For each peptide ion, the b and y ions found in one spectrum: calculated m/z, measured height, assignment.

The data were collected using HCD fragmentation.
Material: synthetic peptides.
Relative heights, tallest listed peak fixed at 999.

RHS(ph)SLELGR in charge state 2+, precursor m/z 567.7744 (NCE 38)
(175.119 : 999) "y1";
(345.224 : 619) "y3";
(674.383 : 549) "y6";
(294.167 : 420) "b2";
(474.267 : 120) "y4";
(232.140 : 100) "y2";
(587.351 : 90) "y5";
(790.324 : 70) "b6"